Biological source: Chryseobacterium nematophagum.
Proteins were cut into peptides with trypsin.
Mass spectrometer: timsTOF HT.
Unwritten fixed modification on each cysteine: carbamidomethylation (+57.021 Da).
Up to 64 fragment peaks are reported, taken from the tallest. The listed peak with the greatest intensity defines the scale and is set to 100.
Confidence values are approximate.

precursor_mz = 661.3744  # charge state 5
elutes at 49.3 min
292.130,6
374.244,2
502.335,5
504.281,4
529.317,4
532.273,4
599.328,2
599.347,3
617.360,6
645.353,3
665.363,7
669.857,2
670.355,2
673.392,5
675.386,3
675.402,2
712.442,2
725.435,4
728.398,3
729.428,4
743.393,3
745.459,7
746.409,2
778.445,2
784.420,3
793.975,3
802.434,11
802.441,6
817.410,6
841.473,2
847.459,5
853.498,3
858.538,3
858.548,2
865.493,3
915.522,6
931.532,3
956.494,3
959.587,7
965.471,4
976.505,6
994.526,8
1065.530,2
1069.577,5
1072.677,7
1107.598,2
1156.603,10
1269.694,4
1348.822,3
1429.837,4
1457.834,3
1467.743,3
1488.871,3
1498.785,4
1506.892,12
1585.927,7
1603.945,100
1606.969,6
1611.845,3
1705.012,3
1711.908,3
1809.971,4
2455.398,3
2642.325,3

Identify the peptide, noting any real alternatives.
SIYQPNKPIDISELTPGTYILTIKDKNIK (confidence 99%)

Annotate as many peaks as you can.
{"y14": 1603.945, "y13": 1506.892, "b10": 1156.603, "y6": 745.459, "y8": 959.587, "y14-18": 1585.927, "y9": 1072.677, "int(PNKPID)": 665.363, "y5": 617.360, "int(YQ)": 292.130, "y4": 502.335, "b11": 1269.694, "y12^2": 725.435, "y13-18": 1488.871, "y14-17^2": 793.975, "y7": 858.538, "y11": 1348.822, "b13-18": 1467.743, "y22-17": 2455.398, "y15": 1705.012, "y5-18": 599.347, "b13^2": 743.393, "y3": 374.244, "b12-17^2": 670.355, "b12-18^2": 669.857}

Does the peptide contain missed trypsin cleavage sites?
After K24 and K26; 2 in total.